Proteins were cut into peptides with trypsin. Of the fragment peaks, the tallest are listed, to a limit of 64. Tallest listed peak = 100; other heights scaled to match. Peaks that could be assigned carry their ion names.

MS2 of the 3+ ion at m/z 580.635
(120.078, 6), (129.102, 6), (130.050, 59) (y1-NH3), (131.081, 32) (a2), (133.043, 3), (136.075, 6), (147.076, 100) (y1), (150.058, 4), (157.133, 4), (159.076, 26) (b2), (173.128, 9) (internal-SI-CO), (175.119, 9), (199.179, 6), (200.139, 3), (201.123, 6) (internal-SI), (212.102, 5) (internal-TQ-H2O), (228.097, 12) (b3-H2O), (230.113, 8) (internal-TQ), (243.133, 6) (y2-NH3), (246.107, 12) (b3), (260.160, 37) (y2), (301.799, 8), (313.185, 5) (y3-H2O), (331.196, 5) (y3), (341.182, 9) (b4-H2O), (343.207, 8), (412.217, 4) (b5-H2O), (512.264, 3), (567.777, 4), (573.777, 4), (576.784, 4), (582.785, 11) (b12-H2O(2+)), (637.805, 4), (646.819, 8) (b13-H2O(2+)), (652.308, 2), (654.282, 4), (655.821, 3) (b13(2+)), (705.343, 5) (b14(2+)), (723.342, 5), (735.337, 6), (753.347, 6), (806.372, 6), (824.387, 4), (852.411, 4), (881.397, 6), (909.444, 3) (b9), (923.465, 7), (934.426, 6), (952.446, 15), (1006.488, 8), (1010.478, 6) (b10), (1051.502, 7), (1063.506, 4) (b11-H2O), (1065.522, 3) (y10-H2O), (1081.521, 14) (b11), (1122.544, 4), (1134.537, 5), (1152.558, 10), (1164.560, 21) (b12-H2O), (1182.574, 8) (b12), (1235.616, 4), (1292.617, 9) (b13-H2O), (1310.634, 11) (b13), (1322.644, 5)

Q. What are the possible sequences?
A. SASIAQVHDTATQVALQ
P(correct): 0.99

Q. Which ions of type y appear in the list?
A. y1, y2 and y3.

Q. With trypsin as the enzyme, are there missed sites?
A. None were missed.

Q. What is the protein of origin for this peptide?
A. 26S proteasome regulatory subunit RPN2 (SMACR_08623, A0A8S8ZDR2), residues 183 to 199.